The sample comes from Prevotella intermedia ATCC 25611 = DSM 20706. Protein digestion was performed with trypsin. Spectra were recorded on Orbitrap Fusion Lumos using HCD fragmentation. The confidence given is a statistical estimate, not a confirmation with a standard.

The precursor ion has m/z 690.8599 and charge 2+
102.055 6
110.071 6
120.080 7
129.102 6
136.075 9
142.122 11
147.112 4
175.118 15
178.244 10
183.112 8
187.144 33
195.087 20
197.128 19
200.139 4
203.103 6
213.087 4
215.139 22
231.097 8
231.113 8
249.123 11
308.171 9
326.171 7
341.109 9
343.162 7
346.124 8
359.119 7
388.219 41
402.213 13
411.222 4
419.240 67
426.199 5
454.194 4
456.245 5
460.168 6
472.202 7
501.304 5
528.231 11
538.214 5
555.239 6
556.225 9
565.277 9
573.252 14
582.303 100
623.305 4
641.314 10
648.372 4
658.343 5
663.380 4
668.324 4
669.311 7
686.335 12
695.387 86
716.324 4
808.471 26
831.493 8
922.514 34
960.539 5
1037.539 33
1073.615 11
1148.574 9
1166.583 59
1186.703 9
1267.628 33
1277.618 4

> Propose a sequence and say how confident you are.
ITEDNLIYPFR - very strong

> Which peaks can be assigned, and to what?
{"102.06": "imm. E", "120.08": "imm. F", "136.08": "imm. Y", "175.12": "y1", "187.14": "a2", "197.13": "b2-H2O", "203.10": "internal-TE-CO", "213.09": "internal-TE-H2O", "215.14": "b2", "231.10": "internal-TE", "326.17": "b3-H2O", "341.11": "internal-EDN-H2O", "343.16": "internal-DNL", "346.12": "internal-TED", "359.12": "internal-EDN", "402.21": "y3-NH3", "419.24": "y3", "456.25": "internal-DNLI", "460.17": "internal-TEDN", "472.20": "internal-EDNL", "555.24": "b5-H2O", "556.23": "b5-NH3", "565.28": "y4-NH3", "573.25": "b5", "582.30": "y4", "658.34": "a6", "668.32": "b6-H2O", "669.31": "b6-NH3", "686.34": "b6", "695.39": "y5", "808.47": "y6", "922.51": "y7", "1037.54": "y8", "1148.57": "y9-H2O", "1166.58": "y9", "1267.63": "y10"}

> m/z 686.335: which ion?
You are looking at b6 at m/z 686.335, which corresponds to the first 6 residues (ITEDNL), charge 1+.